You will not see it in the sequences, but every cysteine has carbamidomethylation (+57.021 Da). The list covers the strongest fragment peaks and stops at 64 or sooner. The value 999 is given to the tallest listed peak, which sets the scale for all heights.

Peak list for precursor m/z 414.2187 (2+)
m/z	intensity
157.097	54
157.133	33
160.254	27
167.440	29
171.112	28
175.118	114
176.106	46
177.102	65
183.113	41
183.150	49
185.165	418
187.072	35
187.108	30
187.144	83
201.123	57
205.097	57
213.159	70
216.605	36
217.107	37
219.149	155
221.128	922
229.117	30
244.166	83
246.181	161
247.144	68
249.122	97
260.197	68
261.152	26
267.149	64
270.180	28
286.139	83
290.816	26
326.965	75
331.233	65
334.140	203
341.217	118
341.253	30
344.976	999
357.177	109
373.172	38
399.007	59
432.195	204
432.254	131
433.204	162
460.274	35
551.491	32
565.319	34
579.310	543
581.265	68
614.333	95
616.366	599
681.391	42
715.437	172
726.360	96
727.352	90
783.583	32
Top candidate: TFFGEVK [0.70]
Peak labels: 221.13: a2, 246.18: y2, 249.12: b2, 286.14: internal GEV, 334.14: internal FGE, 432.25: y4, 579.31: y5
Apparently also in the isolation window: LVGVEALK, charge 2, m/z 414.76; its peaks: 213.16: b2, 260.20: y2, 270.18: b3, 331.23: y3, 460.27: y4, 616.37: y6, 715.44: y7

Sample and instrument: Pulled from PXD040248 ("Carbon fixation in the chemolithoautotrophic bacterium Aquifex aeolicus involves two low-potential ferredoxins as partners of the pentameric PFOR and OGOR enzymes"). The sample is from Aquifex aeolicus. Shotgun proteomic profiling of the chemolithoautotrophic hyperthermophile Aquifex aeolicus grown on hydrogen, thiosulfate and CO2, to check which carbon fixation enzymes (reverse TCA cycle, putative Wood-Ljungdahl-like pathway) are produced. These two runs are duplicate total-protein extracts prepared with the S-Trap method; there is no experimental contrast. Sample details: strain: VF5; material: cells; medium: SME mineral medium with H2/CO2 and thiosulfate; time: late exponential phase; extract: soluble fraction. The sample was digested using trypsin. Instrument = Q Exactive; fragmentation = HCD.